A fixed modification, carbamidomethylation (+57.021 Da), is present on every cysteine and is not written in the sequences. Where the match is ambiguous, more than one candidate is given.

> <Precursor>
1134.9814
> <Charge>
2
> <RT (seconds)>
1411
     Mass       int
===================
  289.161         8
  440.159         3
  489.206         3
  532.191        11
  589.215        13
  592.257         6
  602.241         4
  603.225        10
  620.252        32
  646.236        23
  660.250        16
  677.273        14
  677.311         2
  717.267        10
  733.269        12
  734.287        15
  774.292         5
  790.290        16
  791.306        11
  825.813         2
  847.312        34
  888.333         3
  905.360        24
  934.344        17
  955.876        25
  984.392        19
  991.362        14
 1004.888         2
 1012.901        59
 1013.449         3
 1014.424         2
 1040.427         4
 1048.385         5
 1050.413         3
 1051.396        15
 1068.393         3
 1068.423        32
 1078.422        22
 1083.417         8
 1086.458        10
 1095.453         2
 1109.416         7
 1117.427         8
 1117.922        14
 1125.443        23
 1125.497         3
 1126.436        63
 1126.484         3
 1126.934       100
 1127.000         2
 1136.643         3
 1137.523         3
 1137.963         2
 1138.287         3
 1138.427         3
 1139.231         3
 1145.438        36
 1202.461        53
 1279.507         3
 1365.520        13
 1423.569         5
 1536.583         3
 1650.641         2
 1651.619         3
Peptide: SGGGGTGSSGGSGSGGGGSGGGGGGGSSGRR
P(correct): 0.45
Other possibilities: something unlisted 0.55
Peak annotations: b13-H2O at 888.333 | b15 at 1050.413 | p-NH3(2+) at 1126.484 | b20 at 1365.520 | b23 at 1536.583 | b25 at 1650.641

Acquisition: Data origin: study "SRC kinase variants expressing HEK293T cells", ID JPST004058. The sample was sourced from Homo sapiens. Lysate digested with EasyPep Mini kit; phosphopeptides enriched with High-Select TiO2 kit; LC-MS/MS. The sample: strain: HEK293T; material: cell lysate; extract: TiO2 phosphopeptide enrichment. Cleaved with trypsin.